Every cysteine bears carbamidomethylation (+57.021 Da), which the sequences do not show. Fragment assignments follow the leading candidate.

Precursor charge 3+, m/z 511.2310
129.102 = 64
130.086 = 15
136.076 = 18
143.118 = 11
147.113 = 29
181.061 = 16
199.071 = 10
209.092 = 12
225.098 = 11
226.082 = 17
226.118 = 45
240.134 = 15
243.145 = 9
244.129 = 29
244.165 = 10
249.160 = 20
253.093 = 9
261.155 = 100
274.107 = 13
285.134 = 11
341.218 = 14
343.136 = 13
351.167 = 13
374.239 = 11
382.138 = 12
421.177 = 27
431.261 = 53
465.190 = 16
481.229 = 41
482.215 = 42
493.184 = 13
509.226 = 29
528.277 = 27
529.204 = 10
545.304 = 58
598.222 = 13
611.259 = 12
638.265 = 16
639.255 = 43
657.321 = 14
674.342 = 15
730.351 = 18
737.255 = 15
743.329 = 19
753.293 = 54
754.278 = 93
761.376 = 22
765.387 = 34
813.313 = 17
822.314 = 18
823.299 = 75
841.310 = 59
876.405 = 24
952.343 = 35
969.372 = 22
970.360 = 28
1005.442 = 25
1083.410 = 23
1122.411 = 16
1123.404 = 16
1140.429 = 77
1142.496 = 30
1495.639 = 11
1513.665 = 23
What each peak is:
| m/z | ion |
|---|---|
| 129.102 | y1-H2O |
| 130.086 | y1-NH3 |
| 147.113 | y1 |
| 225.098 | b2-H2O |
| 226.082 | b2-NH3 |
| 243.145 | y2-H2O |
| 244.129 | y2-NH3 |
| 261.155 | y2 |
| 285.134 | FH internal |
| 374.239 | y3 |
| 382.138 | HED internal |
| 431.261 | y4 |
| 509.226 | b4-H2O |
| 528.277 | y5-NH3 |
| 529.204 | FHED internal |
| 545.304 | y5 |
| 638.265 | b5-H2O |
| 639.255 | b5-NH3 |
| 657.321 | y6-NH3 |
| 674.342 | y6 |
| 753.293 | b6-H2O |
| 754.278 | b6-NH3 |
| 761.376 | y7 |
| 841.310 | b7-NH3 |
| 876.405 | y8 |
| 969.372 | b8-H2O |
| 970.360 | b8-NH3 |
| 1005.442 | y9 |
| 1083.410 | b9-H2O |
| 1140.429 | b10-H2O |
| 1142.496 | y10 |
First choice: QNFHEDSENGINK [99%]
Mods: none
Formula: C63H94N20O25
Intensity explained: 60%
Backbone bonds with an ion: 10 of 12
From protein: Ferritin (g.20343, A0A1B6EVQ9)
Residues: 8-20
Precursor neutral mass: 1530.671 Da
Order not fixed by the main ion series: Q1-F3

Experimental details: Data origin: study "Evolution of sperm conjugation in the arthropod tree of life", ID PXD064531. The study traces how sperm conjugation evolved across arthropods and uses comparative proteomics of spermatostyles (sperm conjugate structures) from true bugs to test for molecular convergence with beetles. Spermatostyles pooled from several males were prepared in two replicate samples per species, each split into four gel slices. Sample details: organism: Cuerna striata; material: spermatostyles (pooled from several males); extract: SDS-PAGE gel slice, in-gel tryptic digest; fraction: gel slice 4. Proteolysis was carried out with trypsin. Instrument used: Orbitrap Fusion Lumos.